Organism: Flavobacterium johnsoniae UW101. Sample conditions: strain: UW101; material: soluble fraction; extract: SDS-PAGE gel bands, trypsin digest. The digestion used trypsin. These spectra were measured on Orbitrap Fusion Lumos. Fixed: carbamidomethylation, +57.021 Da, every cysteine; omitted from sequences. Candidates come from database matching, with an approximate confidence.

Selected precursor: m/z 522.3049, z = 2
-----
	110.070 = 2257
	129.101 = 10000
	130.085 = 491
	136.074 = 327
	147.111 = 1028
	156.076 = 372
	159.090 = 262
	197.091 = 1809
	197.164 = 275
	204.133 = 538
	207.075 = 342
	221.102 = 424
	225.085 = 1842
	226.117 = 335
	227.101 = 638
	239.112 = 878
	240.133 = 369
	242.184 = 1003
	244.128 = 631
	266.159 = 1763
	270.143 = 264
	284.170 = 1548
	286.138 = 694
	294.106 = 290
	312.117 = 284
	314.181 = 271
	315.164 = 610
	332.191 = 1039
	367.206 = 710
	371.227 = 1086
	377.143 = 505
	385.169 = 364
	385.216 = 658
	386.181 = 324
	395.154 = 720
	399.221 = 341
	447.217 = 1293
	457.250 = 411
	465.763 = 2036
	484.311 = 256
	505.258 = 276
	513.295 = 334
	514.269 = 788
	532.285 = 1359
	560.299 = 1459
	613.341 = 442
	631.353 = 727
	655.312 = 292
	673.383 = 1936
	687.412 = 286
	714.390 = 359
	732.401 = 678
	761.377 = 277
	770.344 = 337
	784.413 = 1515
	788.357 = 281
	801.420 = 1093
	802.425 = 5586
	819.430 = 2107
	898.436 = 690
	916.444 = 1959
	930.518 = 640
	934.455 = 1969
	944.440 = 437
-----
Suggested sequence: IKEIIDQGK
Match confidence: almost certain, 99%
Elemental formula: C46H82N12O15
Theoretical neutral mass: 1042.6023 Da
Precursor mass error: -6.7 ppm
Explained intensity: 48%
Species: Flavobacterium johnsoniae
Order taken from the database: none
Explained peaks: 129.101 (y1-H2O+), 130.085 (y1-NH3+), 147.111 (y1+), 204.133 (y2+), 242.184 (b2+), 314.181 (y3-H2O+), 315.164 (y3-NH3+), 332.191 (y3+), 371.227 (b3+), 447.217 (y4+), 457.250 (y8-NH3++), 465.763 (y8++), 484.311 (b4+), 513.295 (prec-H2O++), 560.299 (y5+), 673.383 (y6+), 784.413 (y7-H2O+), 802.425 (y7+), 930.518 (y8+)